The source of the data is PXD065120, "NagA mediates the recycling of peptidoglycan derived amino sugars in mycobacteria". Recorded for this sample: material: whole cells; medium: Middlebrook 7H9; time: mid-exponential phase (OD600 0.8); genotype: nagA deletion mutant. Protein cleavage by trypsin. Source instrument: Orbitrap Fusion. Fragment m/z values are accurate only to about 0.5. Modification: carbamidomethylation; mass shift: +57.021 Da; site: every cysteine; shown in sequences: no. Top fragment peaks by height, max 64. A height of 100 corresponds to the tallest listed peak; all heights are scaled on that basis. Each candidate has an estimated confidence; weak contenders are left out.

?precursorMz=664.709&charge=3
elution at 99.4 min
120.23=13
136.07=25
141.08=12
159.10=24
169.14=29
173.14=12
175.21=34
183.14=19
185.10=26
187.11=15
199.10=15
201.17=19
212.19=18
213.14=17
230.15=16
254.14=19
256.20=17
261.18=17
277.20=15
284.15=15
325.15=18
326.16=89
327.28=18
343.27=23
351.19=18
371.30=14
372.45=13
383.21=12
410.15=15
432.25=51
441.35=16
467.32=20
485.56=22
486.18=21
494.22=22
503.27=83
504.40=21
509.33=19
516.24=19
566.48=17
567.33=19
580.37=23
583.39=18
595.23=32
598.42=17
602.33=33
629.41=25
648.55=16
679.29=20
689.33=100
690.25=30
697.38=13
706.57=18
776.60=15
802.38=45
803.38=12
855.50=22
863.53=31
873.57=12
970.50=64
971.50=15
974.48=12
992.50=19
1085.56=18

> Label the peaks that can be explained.
  175.21 y1
  432.25 y4
  503.27 y5
  602.33 y6
  689.33 y7
  802.38 y8
  873.57 y9
  970.50 y10
  1085.56 y11
  648.55 y13++
  230.15 b3
  343.27 b4
  598.42 b7
  697.38 b8
  855.50 y9-H2O
  325.15 b4-H2O
  509.33 b6-H2O
  580.37 b7-H2O
  486.18 y10++ or y5-NH3
  504.40 y5 iso1
  690.25 y7 iso1
  803.38 y8 iso1
  971.50 y10 iso1

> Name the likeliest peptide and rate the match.
AGTLIAAVPLDPALSVAGAER
Confidence: 99%
Other candidates: -

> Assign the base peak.
m/z 689.33 is identified as y7, representing the last 7 residues (SVAGAER), charge 1+.

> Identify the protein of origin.
Secretory lipase (MSMEI_2321, I7G6E2), residues 48 to 68; number of other genes with the same peptide: 1.

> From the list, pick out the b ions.
b3, b4, b7 and b8.

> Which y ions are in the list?
y1, y4, y5, y6, y7, y8, y9, y10, y11 and y13.